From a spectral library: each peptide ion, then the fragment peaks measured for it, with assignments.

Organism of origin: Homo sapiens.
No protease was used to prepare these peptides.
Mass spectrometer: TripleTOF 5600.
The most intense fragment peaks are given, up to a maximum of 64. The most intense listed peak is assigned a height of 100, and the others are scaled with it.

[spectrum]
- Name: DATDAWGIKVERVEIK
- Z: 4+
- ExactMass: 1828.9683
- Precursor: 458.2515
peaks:
159.072;19
159.081;27
159.092;12 (immonium W)
187.067;12
187.077;15
187.081;9
187.088;9
252.100;7
257.183;9
257.201;13
260.201;11 (y2)
453.744;24 (precursor-H2O^4+)
453.765;7
548.656;11
548.659;11
548.669;7
613.339;7
644.398;11 (y5)
678.927;7
741.413;8
741.428;8
741.432;12
799.460;8
801.488;11
826.509;11
872.501;12
872.521;12 (y7)
872.530;8
914.469;12
914.504;12
914.528;19
1000.644;13
1097.629;9
1170.689;21
1170.732;21 (y10)
1170.748;23
1170.754;13
1170.760;13
1233.143;14
1261.490;14
1356.802;14 (y11)
1371.707;14
1371.863;8
1427.828;18
1427.834;33 (y12)
1541.877;11
1542.888;15 (y13)
1643.874;47
1643.892;31
1643.904;31
1643.913;47 (y14)
1643.922;15
1643.935;31
1643.943;15
1643.973;15
1643.982;15
1793.923;14
1811.965;22
1811.989;77
1812.025;38
1828.966;100
1830.033;34
1830.177;22
1830.213;22
Confidence: 0.99